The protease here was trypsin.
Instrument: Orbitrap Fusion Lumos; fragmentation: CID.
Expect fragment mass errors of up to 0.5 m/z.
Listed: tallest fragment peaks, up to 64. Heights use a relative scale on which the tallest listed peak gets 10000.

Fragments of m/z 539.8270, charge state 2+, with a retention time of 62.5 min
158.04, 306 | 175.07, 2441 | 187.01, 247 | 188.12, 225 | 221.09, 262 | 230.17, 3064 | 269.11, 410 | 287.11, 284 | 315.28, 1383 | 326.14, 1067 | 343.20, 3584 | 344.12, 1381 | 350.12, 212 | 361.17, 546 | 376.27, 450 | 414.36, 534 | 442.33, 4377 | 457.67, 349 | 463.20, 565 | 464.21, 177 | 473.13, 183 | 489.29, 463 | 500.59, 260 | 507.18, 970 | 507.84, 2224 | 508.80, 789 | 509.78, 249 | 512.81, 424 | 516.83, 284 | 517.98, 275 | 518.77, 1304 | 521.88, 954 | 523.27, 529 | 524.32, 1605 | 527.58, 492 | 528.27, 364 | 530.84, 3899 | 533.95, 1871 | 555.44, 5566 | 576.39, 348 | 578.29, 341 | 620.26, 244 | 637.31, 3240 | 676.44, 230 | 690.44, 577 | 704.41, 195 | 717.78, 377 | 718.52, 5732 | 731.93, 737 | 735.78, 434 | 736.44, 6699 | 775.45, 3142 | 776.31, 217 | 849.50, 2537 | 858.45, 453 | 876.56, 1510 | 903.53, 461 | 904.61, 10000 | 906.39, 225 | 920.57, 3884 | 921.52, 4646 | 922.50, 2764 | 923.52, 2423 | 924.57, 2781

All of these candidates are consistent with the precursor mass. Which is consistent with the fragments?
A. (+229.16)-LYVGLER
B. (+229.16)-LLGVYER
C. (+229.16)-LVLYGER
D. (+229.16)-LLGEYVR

Choice C ((+229.16)-LVLYGER). b and y ions matched in the spectrum: 6 for A, 5 for B, 11 for C and 4 for D.

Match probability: 0.99
Matched peaks: 175.07 = y1, 361.17 = y3, 524.32 = y4, 637.31 = y5, 736.44 = y6, 343.20 = b1, 442.33 = b2, 555.44 = b3, 718.52 = b4, 775.45 = b5, 904.61 = b6, 158.04 = y1-NH3, 287.11 = y2-NH3, 507.18 = y4-NH3, 620.26 = y5-NH3, 315.28 = a1, 414.36 = a2, 876.56 = a6, 530.84 = prec-H2O 2+, 776.31 = b5 iso1